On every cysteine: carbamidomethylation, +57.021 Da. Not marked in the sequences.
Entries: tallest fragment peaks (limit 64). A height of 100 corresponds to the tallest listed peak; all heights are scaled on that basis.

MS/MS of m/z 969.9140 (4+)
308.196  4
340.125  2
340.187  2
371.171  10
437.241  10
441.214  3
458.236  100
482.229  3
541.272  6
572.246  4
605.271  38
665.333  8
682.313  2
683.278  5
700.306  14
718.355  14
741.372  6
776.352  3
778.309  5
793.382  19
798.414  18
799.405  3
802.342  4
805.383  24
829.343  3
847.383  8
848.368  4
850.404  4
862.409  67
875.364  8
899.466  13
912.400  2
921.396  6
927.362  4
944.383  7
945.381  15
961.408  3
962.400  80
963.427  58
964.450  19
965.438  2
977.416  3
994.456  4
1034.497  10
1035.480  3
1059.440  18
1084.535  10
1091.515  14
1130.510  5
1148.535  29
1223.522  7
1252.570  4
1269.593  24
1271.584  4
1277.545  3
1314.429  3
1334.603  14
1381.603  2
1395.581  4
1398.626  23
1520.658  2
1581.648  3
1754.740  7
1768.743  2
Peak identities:
mz,ion
458.236,y(4)
605.271,y(5) +M[Oxidation]
718.355,y(6) +I
805.383,y(7) +S
862.409,y(8) +G
482.229,y(9) 2+ +T
1034.497,y(10) +A
1091.515,y(11) +G
1148.535,y(12) +G
1334.603,y(14) +GE
1520.658,y(16) +GE
371.171,b(3) +SPW
572.246,b(5) +SN
700.306,b(6) +Q
847.383,b(7) +F
962.400,b(8) +D
1059.440,b(9) +P
1269.593,b(11) +PL
1398.626,b(12) +E
441.214,y(4)-NH3
541.272,y(5)-CH4SO
798.414,y(8)-CH4SO
1084.535,y(12)-CH4SO
683.278,b(6)-NH3
944.383,b(8)-H2O
945.381,b(8)-NH3
1252.570,b(11)-NH3
1381.603,b(12)-NH3
308.196,int. PPL
340.187,int. PLE
437.241,int. PPLE
Peptide call: SPWSNQFDPPLEGGNQGGSGGDGDGEGEGGATGSIM[Oxidation]PGER
Est. probability: 99%
Modifications: oxidation on M36
Molecular formula: C158H234N48O65S
Theoretical neutral mass: 3875.6201 Da
Precursor mass error: +1.7 ppm
Observed mass: 3875.627 Da
Order not shown by the fragments: S1-W3, S4-N5, P10-L11, G13-D24, G25-E26, G27-E28, P37-R40

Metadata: The origin of the sample is Sordaria macrospora. Peptides were generated by digestion with trypsin.